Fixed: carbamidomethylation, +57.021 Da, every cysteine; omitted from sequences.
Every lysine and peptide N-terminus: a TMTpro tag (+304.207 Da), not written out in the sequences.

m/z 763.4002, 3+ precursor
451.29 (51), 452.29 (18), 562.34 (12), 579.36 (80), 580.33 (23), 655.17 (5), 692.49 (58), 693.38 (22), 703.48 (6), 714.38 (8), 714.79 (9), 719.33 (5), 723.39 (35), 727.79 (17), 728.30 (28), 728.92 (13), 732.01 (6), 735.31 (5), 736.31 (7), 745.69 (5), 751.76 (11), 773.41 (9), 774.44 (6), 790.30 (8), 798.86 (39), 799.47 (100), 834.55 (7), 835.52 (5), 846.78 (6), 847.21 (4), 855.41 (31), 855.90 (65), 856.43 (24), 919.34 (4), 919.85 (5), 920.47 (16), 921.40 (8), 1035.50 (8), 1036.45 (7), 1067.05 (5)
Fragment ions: {"451.29": "y1", "579.36": "y2", "692.49": "y3", "834.55": "y5", "773.41": "b4", "920.47": "b5", "1035.50": "b6", "728.30": "b11++", "798.86": "b13++", "855.90": "b14++", "562.34": "y2-NH3", "580.33": "y2 isotope", "693.38": "y3 isotope", "774.44": "b4 isotope", "921.40": "b5 isotope"}
Putative peptide: FGTYFDGSM(ox)GAAALQK
Match confidence: 0.99
Elemental formula: C91[13C]14H160N20[15N]4O30S; Theoretical neutral mass: 2287.1804 Da; Precursor mass error: -0.7 ppm; Explained intensity: 55%; Cleavages seen: 7 of 15; Organism: Streptomyces formicae; Measured neutral mass: 2287.179 Da

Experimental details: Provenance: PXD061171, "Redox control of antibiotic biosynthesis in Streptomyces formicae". Organism(s): Streptomyces formicae. The sample: material: whole-cell biomass; medium: SFM agar; time: 5 days growth. Digestion protease: trypsin. Fragmentation by CID; spectra measured on Orbitrap Eclipse. Expect fragment mass errors of up to 0.5 m/z.